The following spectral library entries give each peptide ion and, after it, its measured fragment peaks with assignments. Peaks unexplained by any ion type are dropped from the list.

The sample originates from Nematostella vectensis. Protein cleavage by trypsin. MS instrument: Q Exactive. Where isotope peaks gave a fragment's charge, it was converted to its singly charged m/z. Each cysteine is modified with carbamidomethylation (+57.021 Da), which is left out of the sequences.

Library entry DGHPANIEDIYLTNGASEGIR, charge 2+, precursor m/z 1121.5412
175.119;39 y1+
235.119;24 internal-HP
282.120;25 a3+
283.140;34 internal-PAN
292.104;60 b3-H2O+
310.114;264 b3+
345.224;42 y3+
396.223;19 internal-PANI
407.166;16 b4+
478.205;50 b5+
525.264;17 internal-PANIE
561.299;19 y5+
592.245;64 b6+
640.293;34 internal-PANIED
677.336;17 a7+
689.358;34 y7+
705.329;71 b7+
803.399;50 y8+
834.371;39 b8+
904.447;89 y9+
949.397;45 b9+
1017.531;90 y10+
1062.484;36 b10+
1180.595;159 y11+
1225.548;35 b11+
1293.678;115 y12+
1338.626;24 b12+
1408.704;107 y13+
1537.748;160 y14+
1650.832;41 y15+
1764.871;73 y16+
1835.911;56 y17+
1914.937;24 y18-H2O+
1932.965;412 y18+
2052.007;78 y19-H2O+
2070.018;66 y19+
2127.041;40 y20+
2242.072;999 parent+
Match confidence: near certain